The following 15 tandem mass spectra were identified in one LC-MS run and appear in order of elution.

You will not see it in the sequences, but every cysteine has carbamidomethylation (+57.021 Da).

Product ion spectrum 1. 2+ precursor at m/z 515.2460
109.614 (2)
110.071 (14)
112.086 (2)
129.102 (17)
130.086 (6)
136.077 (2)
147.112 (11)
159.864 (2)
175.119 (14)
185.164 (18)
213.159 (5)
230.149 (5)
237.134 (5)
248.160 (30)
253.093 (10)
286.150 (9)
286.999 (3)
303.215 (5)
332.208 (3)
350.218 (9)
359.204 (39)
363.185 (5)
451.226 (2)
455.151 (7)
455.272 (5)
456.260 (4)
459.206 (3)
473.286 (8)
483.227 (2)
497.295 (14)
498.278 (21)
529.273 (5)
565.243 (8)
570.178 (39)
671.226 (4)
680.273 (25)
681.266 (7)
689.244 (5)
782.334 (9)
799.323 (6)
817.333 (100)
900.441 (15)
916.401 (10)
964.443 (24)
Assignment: IVHDSDDTK
Estimated probability: 99%
Error: -0.0 ppm
Precursor neutral mass: 1028.477 Da
Order not fixed by the main ion series: S5-D6
Explained peaks: 147.11 y1; 248.16 y2; 363.19 y3; 565.24 y5; 680.27 y6; 817.33 y7; 916.40 y8; 213.16 b2; 350.22 b3; 782.33 b7; 129.10 y1-H2O; 130.09 y1-NH3; 230.15 y2-H2O; 799.32 y7-H2O; 332.21 b3-H2O; 185.16 a2; 237.13 int VH; 253.09 int HD; 455.15 int HDSD; 110.07 Imm-H

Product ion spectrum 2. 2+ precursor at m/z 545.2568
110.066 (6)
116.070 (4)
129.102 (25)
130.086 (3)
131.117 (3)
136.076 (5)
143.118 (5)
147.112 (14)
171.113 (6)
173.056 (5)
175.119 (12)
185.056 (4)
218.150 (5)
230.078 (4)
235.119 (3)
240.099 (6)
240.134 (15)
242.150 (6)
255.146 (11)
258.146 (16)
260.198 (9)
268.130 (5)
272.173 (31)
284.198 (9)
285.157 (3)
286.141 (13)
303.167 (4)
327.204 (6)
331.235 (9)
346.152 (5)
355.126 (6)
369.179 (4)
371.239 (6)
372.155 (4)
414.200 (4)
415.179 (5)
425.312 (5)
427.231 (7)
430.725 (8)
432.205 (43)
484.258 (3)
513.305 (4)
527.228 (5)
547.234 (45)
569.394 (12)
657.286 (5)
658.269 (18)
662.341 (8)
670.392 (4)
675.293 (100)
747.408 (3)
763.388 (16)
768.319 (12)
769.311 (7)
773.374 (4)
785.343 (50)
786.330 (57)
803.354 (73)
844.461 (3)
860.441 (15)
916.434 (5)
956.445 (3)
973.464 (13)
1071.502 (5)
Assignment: DNPTSADLEK
Estimated probability: 90%
Error: +0.4 ppm
Precursor neutral mass: 1088.499 Da
Order not fixed by the main ion series: D1-N2, S5-E9
Explained peaks: 147.11 y1; 662.34 y6; 763.39 y7; 860.44 y8; 430.73 y8 2+; 230.08 b2; 129.10 y1-H2O; 130.09 y1-NH3; 258.15 y2-H2O

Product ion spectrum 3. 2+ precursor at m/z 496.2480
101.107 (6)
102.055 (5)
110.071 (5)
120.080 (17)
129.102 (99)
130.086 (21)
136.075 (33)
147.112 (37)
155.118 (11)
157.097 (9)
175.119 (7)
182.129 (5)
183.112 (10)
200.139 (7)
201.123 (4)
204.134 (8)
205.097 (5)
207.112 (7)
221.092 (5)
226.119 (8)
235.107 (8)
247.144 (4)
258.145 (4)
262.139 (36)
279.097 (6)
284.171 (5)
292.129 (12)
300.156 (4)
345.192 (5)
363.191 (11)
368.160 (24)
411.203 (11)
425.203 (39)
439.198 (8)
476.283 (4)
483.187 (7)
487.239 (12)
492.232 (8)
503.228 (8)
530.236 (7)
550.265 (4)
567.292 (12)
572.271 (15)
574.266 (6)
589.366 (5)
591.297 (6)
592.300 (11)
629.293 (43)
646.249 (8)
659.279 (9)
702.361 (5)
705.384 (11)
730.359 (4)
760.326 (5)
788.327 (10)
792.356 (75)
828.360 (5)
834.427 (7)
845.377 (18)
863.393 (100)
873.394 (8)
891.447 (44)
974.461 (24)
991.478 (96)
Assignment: KAYGFYDK
Estimated probability: 99%
Error: +0.4 ppm
Precursor neutral mass: 990.481 Da
Order not fixed by the main ion series: none
Explained peaks: 147.11 y1; 262.14 y2; 425.20 y3; 572.27 y4; 629.29 y5; 792.36 y6; 863.39 y7; 200.14 b2; 567.29 b5; 730.36 b6; 845.38 b7; 129.10 y1-H2O; 130.09 y1-NH3; 182.13 b2-H2O; 183.11 b2-NH3; 345.19 b3-H2O; 550.27 b5-NH3; 828.36 b7-NH3; 101.11 a1; 702.36 a6; 487.24 precursor-H2O 2+; 205.10 int GF; 207.11 int AY-CO; 221.09 int YG; 235.11 int AY; 279.10 int YD; 292.13 int AYG; 368.16 int YGF; 439.20 int AYGF; 483.19 int GFYD; 120.08 Imm-F; 136.08 Imm-Y

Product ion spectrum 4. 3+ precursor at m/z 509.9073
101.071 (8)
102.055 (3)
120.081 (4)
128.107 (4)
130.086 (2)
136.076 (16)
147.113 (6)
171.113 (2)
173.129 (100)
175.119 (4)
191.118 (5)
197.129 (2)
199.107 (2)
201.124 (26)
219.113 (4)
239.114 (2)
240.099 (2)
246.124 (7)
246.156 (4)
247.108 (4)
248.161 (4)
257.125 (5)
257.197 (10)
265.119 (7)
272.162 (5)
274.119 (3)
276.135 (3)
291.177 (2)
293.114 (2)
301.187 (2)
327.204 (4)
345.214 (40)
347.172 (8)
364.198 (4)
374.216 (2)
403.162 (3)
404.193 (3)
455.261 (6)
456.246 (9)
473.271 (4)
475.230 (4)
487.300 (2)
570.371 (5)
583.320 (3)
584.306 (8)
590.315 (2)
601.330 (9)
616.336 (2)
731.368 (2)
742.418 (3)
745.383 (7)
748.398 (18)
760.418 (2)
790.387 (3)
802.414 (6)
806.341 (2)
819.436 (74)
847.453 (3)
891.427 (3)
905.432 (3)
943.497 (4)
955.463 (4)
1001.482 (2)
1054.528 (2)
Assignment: EYYESNGDIRPGK
Estimated probability: 90%
Error: -0.0 ppm
Precursor neutral mass: 1526.700 Da
Order not fixed by the main ion series: E1-Y2, Y3-E4, S5-N6, G7-D8, I9-R10, P11-G12
Explained peaks: 147.11 y1; 301.19 y3; 570.37 y5; 742.42 y7; 943.50 y9; 293.11 b2; 130.09 y1-NH3; 1054.53 y10-H2O; 102.06 a1; 265.12 a2; 136.08 Imm-Y

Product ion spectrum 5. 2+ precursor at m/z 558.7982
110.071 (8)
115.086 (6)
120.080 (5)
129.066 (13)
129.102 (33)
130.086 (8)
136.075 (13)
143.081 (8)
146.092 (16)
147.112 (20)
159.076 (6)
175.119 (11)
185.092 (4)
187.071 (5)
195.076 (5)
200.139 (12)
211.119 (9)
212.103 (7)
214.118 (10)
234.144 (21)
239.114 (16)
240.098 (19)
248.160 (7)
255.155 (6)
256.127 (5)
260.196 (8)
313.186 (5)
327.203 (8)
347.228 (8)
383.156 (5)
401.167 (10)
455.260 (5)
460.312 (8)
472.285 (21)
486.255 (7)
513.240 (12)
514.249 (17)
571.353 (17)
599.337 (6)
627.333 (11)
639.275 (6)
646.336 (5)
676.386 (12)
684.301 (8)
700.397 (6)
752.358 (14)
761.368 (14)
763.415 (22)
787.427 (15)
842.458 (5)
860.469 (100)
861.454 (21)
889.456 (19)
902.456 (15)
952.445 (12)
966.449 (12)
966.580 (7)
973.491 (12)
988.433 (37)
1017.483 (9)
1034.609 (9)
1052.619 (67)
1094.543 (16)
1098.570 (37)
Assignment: QQPSSELLSK
Estimated probability: 99%
Error: -0.4 ppm
Precursor neutral mass: 1115.582 Da
Order not fixed by the main ion series: S5-E6
Explained peaks: 147.11 y1; 234.14 y2; 347.23 y3; 460.31 y4; 676.39 y6; 763.42 y7; 860.47 y8; 129.10 y1-H2O; 130.09 y1-NH3; 842.46 y8-H2O; 486.26 y9-NH3 2+; 239.11 b2-H2O; 240.10 b2-NH3; 639.28 b6-H2O; 752.36 b7-H2O; 401.17 int PSSE; 514.25 int PSSEL; 627.33 int PSSELL

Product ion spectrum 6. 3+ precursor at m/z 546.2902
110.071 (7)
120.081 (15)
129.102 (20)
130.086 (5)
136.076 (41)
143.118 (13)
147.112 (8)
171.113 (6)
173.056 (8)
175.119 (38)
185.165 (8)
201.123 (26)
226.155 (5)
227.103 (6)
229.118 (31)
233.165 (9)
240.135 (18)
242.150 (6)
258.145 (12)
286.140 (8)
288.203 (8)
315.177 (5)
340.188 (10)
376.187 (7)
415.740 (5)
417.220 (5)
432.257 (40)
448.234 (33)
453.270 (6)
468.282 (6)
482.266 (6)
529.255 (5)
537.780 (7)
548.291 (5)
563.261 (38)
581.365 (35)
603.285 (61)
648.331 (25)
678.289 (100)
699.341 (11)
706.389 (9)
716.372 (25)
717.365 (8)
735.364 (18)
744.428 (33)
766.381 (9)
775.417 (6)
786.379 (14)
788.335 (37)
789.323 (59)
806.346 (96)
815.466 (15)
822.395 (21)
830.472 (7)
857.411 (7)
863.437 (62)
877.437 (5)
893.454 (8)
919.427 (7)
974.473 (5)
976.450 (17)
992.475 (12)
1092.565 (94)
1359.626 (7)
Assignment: KPELLYASSTDGTVR
Estimated probability: 99%
Error: +1.2 ppm
Precursor neutral mass: 1635.849 Da
Order not fixed by the main ion series: K1-P2, E3-L4, T10-D11, G12-V14
Explained peaks: 175.12 y1; 432.26 y4; 648.33 y6; 735.36 y7; 822.40 y8; 226.16 b2; 468.28 b4; 581.37 b5; 744.43 b6; 815.47 b7; 240.14 int GTV-H2O; 258.15 int GTV; 340.19 int PEL; 453.27 int PELL; 136.08 Imm-Y

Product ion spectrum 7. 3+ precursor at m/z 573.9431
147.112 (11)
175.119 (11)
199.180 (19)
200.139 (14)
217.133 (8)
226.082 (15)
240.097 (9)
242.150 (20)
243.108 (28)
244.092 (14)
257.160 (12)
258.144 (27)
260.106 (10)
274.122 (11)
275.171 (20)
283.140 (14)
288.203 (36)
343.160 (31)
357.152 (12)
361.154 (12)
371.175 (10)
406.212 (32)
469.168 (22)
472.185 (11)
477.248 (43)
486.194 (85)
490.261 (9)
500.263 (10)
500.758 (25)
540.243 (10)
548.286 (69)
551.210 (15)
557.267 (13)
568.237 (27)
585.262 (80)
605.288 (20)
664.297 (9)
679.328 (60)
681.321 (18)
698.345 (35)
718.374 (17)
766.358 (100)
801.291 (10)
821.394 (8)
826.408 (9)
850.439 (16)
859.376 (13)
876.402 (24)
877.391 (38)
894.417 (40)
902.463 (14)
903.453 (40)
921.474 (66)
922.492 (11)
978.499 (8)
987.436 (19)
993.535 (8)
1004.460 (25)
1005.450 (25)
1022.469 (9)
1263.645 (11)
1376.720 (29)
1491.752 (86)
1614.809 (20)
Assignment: NQNEVLQQSMAAMQK
Estimated probability: 99%
Error: -0.3 ppm
Precursor neutral mass: 1718.807 Da
Order not fixed by the main ion series: N1-Q2
Explained peaks: 147.11 y1; 275.17 y2; 406.21 y3; 477.25 y4; 548.29 y5; 679.33 y6; 766.36 y7; 894.42 y8; 1022.47 y9; 243.11 b2; 357.15 b3; 486.19 b4; 585.26 b5; 698.35 b6; 826.41 b7; 257.16 y2-H2O; 258.14 y2-NH3; 876.40 y8-H2O; 877.39 y8-NH3; 1004.46 y9-H2O; 1005.45 y9-NH3; 226.08 b2-NH3; 469.17 b4-NH3; 568.24 b5-NH3; 681.32 b6-NH3; 557.27 a5; 242.15 int LQ; 244.09 int NE; 260.11 int MQ; 274.12 int MAA; 343.16 int NEV; 361.15 int SMAA

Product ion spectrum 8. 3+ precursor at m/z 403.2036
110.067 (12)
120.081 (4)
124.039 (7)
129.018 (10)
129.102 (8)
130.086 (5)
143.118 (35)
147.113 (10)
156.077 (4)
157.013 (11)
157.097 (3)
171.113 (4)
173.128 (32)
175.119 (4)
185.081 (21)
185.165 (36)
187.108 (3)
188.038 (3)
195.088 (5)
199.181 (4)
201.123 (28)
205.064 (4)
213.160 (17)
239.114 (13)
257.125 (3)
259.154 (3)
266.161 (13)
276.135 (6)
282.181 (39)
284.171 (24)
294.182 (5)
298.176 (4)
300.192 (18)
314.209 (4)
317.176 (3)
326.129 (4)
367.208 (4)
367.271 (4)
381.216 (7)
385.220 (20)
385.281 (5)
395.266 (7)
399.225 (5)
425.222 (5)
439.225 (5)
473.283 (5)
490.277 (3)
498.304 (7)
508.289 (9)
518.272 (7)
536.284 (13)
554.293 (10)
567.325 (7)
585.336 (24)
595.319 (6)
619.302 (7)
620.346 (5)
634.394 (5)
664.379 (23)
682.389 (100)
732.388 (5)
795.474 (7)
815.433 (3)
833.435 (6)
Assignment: GLGM(ox)TLGHMFK
Estimated probability: 90%
Error: +0.0 ppm
Precursor neutral mass: 1206.589 Da
Order not fixed by the main ion series: G1-L2, G3-M4, G7-H8
Explained peaks: 147.11 y1; 294.18 y2; 425.22 y3; 619.30 y5; 732.39 y6; 833.44 y7; 171.11 b2; 129.10 y1-H2O; 130.09 y1-NH3; 143.12 a2; 120.08 Imm-F
Probably mixed in: IVSLIPSITHK, charge 3, m/z 403.25; its peaks: 213.16 b2; 284.17 y2; 300.19 b3; 385.22 y3; 498.30 y4; 585.34 y5; 682.39 y6; 795.47 y7

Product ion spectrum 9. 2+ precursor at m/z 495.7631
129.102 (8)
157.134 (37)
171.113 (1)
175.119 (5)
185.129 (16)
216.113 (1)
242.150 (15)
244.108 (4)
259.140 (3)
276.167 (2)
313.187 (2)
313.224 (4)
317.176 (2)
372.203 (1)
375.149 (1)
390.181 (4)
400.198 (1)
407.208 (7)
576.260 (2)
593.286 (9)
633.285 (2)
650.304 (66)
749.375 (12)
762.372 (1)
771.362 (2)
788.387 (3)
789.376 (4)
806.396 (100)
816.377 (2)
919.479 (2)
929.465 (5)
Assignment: ALGVGWMTR
Estimated probability: 99%
Error: -0.0 ppm
Precursor neutral mass: 989.512 Da
Order not fixed by the main ion series: none
Explained peaks: 175.12 y1; 276.17 y2; 407.21 y3; 593.29 y4; 650.30 y5; 749.38 y6; 806.40 y7; 919.48 y8; 185.13 b2; 242.15 b3; 259.14 y2-NH3; 390.18 y3-NH3; 576.26 y4-NH3; 633.29 y5-NH3; 788.39 y7-H2O; 789.38 y7-NH3; 157.13 a2; 171.11 int LG; 216.11 int GW-CO; 244.11 int GW; 375.15 int GWM; 400.20 int GVGW

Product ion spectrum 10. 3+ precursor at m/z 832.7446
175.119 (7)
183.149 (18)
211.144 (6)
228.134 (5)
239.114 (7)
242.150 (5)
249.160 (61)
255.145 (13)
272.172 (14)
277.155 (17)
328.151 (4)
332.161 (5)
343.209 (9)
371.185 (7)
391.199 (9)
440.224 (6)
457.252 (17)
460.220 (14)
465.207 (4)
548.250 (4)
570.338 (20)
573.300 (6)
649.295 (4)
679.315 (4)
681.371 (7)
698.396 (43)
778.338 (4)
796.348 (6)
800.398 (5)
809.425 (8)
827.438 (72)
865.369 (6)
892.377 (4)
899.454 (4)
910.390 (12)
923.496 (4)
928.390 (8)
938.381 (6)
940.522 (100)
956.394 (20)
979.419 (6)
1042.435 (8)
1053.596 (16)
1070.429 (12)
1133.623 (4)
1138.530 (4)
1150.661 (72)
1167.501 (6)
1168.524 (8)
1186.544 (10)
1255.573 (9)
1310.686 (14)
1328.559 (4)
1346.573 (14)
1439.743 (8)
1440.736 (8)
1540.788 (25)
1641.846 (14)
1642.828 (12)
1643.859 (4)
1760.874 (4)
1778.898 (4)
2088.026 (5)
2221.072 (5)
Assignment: YINPETHTTECPILEQLNAPR
Estimated probability: 99%
Error: +0.2 ppm
Precursor neutral mass: 2495.212 Da
Order not fixed by the main ion series: Y1-I2, P4-T6
Explained peaks: 175.12 y1; 272.17 y2; 343.21 y3; 457.25 y4; 570.34 y5; 698.40 y6; 827.44 y7; 940.52 y8; 1053.60 y9; 1150.66 y10; 1310.69 y11; 1439.74 y12; 1540.79 y13; 1641.85 y14; 1778.90 y15; 277.16 b2; 391.20 b3; 1186.54 b10; 1346.57 b11; 255.15 y2-NH3; 440.22 y4-NH3; 681.37 y6-NH3; 809.43 y7-H2O; 923.50 y8-NH3; 1133.62 y10-NH3; 1760.87 y15-H2O; 2088.03 y18-H2O; 1168.52 b10-H2O; 1328.56 b11-H2O; 249.16 a2; 183.15 int PI-CO; 211.14 int PI; 228.13 int IN; 239.11 int TH; 242.15 int QL; 328.15 int PET; 465.21 int PETH; 1440.74 y12 13C

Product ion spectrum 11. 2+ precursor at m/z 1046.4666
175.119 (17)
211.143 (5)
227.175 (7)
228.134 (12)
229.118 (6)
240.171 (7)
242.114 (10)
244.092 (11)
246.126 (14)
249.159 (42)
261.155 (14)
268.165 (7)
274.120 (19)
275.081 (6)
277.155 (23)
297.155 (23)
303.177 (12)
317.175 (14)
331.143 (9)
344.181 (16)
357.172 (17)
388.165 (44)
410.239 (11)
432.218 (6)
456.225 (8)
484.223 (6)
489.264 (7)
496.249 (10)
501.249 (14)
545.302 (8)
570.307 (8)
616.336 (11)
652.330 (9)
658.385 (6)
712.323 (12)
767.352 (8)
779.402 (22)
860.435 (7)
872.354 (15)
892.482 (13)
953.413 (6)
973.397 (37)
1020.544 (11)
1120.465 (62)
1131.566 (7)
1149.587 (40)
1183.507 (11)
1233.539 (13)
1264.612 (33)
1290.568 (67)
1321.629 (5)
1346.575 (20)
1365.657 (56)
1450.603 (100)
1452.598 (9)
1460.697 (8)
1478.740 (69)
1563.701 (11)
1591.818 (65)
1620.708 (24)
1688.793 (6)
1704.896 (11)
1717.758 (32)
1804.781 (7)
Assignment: WTSPGICGLFTCSESSFR
Estimated probability: 99%
Error: -0.2 ppm
Precursor neutral mass: 2090.919 Da
Order not fixed by the main ion series: S13-E14, S15-F17
Explained peaks: 175.12 y1; 496.25 y4; 712.32 y6; 872.35 y7; 973.40 y8; 1120.47 y9; 1233.54 y10; 1290.57 y11; 1450.60 y12; 1563.70 y13; 1620.71 y14; 1717.76 y15; 1804.78 y16; 953.41 y17 2+; 242.11 int SPG; 268.17 int PGI; 331.14 int GIC
Probably mixed in: LNCILLTDEQIYALEQR, charge 2, m/z 1046.54; its peaks: 228.13 b2; 303.18 y2; 388.17 b3; 432.22 y3; 501.25 b4; 545.30 y4; 616.34 y5; 779.40 y6; 892.48 y7; 1020.54 y8; 1149.59 y9; 1264.61 y10; 1365.66 y11; 1478.74 y12; 1591.82 y13

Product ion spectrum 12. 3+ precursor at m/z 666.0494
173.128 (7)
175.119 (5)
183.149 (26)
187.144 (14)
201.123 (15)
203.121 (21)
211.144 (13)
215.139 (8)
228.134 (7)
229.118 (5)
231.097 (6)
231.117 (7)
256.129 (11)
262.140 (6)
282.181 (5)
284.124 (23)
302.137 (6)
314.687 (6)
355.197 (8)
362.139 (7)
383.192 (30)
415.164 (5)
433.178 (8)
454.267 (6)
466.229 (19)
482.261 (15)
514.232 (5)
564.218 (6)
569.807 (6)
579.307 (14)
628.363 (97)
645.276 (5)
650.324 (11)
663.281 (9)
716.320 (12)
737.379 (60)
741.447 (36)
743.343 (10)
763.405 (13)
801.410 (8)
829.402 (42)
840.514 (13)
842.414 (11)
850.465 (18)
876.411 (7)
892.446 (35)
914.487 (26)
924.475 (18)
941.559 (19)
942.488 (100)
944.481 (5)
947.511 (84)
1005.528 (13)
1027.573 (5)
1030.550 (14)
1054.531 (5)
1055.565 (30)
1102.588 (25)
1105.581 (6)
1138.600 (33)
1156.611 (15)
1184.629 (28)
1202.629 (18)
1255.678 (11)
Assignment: TLDDRDLLITVLPGEVVK
Estimated probability: 99%
Error: +0.6 ppm
Precursor neutral mass: 1995.126 Da
Order not fixed by the main ion series: T1-L2, D3-D6, P13-E15, V16-K18
Explained peaks: 173.13 y3 2+; 628.36 y6; 314.69 y6 2+; 741.45 y7; 840.51 y8; 941.56 y9; 215.14 b2; 716.32 b6; 829.40 b7; 942.49 b8; 1055.57 b9; 1156.61 b10; 1255.68 b11; 924.48 b8-H2O; 1138.60 b10-H2O; 569.81 b10-H2O 2+; 187.14 a2; 801.41 a7; 914.49 a8; 1027.57 a9; 183.15 int LP-CO; 201.12 int TV; 211.14 int LP; 229.12 int LD; 284.12 int PGE; 383.19 int PGEV; 482.26 int PGEVV
Probably mixed in: VMATEMMPGTPIASLGFDK, charge 3, m/z 665.99; its peaks: 231.12 b2; 262.14 y2; 466.23 y4; 579.31 y5; 663.28 b6; 737.38 y7; 850.47 y8; 947.51 y9; 1105.58 y11; 1202.63 y12

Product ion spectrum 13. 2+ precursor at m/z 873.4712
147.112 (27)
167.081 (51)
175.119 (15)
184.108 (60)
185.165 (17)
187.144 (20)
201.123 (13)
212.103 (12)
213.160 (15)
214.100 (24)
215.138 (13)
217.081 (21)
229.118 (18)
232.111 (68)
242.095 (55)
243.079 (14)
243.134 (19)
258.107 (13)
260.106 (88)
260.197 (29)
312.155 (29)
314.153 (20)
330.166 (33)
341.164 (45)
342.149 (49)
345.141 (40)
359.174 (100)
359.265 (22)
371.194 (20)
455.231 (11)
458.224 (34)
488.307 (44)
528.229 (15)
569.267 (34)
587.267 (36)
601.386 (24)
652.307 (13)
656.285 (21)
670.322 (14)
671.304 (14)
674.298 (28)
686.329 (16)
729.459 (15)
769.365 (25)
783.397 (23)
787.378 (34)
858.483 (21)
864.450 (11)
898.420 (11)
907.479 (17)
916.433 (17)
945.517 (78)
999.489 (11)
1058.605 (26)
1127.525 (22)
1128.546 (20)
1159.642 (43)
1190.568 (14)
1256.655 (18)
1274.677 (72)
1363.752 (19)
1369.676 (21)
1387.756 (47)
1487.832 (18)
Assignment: QMVIDTLSEQIEVLK
Estimated probability: 99%
Error: -0.1 ppm
Precursor neutral mass: 1744.928 Da
Order not fixed by the main ion series: Q1-M2
Explained peaks: 147.11 y1; 260.20 y2; 359.27 y3; 488.31 y4; 601.39 y5; 729.46 y6; 858.48 y7; 945.52 y8; 1058.61 y9; 1159.64 y10; 1274.68 y11; 1387.76 y12; 260.11 b2; 359.17 b3; 1256.66 y11-H2O; 242.10 b2-H2O; 243.08 b2-NH3; 341.16 b3-H2O; 342.15 b3-NH3; 455.23 b4-NH3; 569.27 b5-H2O; 670.32 b6-H2O; 671.30 b6-NH3; 783.40 b7-H2O; 999.49 b9-H2O; 1127.53 b10-H2O; 1369.68 b12-H2O; 232.11 a2; 864.45 precursor-H2O 2+; 185.17 int VI-CO; 187.14 int TL-CO; 201.12 int LS; 213.16 int VI; 215.14 int TL; 217.08 int DT; 229.12 int ID; 243.13 int IE; 258.11 int EQ; 312.16 int IDT-H2O; 330.17 int IDT; 345.14 int SEQ; 371.19 int EQI; 458.22 int LSEQ

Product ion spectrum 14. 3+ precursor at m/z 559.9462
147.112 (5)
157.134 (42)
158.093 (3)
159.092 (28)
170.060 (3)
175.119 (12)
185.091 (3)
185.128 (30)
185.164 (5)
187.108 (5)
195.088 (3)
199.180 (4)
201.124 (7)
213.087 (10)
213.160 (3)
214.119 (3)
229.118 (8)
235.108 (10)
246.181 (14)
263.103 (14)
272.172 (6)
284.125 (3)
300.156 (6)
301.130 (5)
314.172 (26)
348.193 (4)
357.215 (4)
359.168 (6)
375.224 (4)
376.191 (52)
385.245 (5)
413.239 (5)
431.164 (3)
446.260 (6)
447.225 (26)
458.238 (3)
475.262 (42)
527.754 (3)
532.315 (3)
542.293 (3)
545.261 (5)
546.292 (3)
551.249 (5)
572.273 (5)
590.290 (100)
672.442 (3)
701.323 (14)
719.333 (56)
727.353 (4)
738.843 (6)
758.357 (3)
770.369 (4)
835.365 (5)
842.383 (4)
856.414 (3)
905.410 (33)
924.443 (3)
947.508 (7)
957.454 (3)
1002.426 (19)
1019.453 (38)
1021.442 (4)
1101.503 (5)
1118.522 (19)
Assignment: AIFDIVNWEDVSNR
Estimated probability: 99%
Error: +0.6 ppm
Precursor neutral mass: 1676.817 Da
Order not fixed by the main ion series: A1-I2, F3-D4, S12-N13
Explained peaks: 175.12 y1; 376.19 y3; 475.26 y4; 590.29 y5; 719.33 y6; 905.41 y7; 1019.45 y8; 1118.52 y9; 185.13 b2; 447.23 b4; 158.09 y1-NH3; 359.17 y3-NH3; 458.24 y4-NH3; 572.27 y5-H2O; 701.32 y6-H2O; 1002.43 y8-NH3; 1101.50 y9-NH3; 551.25 y9-NH3 2+; 738.84 y12-NH3 2+; 542.29 b5-H2O; 157.13 a2; 185.16 int IV-CO; 187.11 int VS; 201.12 int DI-CO; 213.16 int IV; 214.12 int VN; 229.12 int DI; 235.11 int FD-CO; 263.10 int FD; 301.13 int NW; 159.09 Imm-W

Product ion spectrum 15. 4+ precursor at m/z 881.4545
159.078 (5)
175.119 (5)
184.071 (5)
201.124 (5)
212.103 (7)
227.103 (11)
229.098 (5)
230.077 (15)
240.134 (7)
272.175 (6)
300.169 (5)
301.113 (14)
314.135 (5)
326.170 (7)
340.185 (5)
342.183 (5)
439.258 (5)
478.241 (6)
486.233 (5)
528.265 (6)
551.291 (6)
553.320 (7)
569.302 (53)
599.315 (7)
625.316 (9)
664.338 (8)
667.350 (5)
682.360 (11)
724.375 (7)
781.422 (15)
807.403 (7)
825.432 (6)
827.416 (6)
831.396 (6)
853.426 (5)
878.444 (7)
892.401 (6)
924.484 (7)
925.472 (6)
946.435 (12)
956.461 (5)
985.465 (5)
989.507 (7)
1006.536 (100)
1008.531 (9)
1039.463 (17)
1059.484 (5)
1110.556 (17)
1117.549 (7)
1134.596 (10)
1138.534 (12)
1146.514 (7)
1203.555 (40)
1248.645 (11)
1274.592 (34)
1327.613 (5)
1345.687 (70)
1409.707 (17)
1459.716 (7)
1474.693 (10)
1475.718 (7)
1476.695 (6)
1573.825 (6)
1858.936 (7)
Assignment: EKPVEPMLWLADWLLQNNPNQPQVEQHLR
Estimated probability: 90%
Error: +0.3 ppm
Precursor neutral mass: 3521.789 Da
Order not fixed by the main ion series: E1-L8, L10-D12, W13-N17, P22-Q23, Q26-L28
Explained peaks: 175.12 y1; 553.32 y4; 682.36 y5; 781.42 y6; 1006.54 y8; 1134.60 y9; 1248.65 y10; 1345.69 y11; 1459.72 y12; 924.48 b8; 1110.56 b9; 1409.71 b12; 989.51 y8-NH3; 664.34 y11-H2O 2+; 240.13 b2-H2O; 212.10 int NP; 227.10 int EP; 229.10 int PM; 272.18 int LW-CO; 300.17 int LW; 326.17 int PVE; 342.18 int PML; 486.23 int WLAD; 528.27 int PMLW
Probably mixed in: NDANPATHAFVTSPELVTALSIAGSLDFDPTSHK, charge 4, m/z 881.69; its peaks: 230.08 b2; 301.11 b3; 569.30 y5; 831.40 y7; 1203.56 y11; 1274.59 y12; 1858.94 y18

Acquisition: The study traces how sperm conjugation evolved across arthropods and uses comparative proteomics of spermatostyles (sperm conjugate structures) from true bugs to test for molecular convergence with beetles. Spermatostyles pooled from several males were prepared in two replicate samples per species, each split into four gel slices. The sample: organism: Cuerna striata; material: spermatostyles (pooled from several males); extract: SDS-PAGE gel slice, in-gel tryptic digest; fraction: gel slice 4. Proteins were digested with trypsin. The instrument in this experiment was Orbitrap Fusion Lumos.